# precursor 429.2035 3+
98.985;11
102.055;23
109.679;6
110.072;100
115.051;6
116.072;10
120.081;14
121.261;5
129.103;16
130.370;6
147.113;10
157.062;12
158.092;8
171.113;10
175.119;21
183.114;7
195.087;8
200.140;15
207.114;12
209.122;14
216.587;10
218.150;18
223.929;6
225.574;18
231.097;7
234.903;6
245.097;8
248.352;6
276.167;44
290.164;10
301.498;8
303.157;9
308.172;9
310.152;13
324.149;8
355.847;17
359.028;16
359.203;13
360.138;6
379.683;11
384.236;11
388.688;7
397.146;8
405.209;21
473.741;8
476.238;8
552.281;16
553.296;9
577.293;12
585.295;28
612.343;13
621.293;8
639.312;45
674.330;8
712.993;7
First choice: SDHGLHSFETR
ID confidence: almost certain
Molecular formula: C54H80N18O19; Intensity explained: 48%; Cleavages seen: 8 of 10; Observed mass: 1284.589 Da; Order taken from the database: S1-H3
Labelled peaks: immonium E (102.055); immonium H (110.072); immonium F (120.081); y1-NH3 (158.092); internal GL (171.113); y1 (175.119); internal HG (195.087); internal ET (231.097); y2 (276.167); internal HGL (308.172); b6^2 (324.149); y6-H2O^2 (379.683); y6^2 (388.688); b4 (397.146); y3 (405.209); y8^2 (473.741); y4 (552.281); y5 (639.312)

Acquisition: Sample source (organism): Streptomyces peucetius subsp. caesius. Peptides were produced with trypsin as the protease. Data were collected with HCD fragmentation on Q Exactive HF.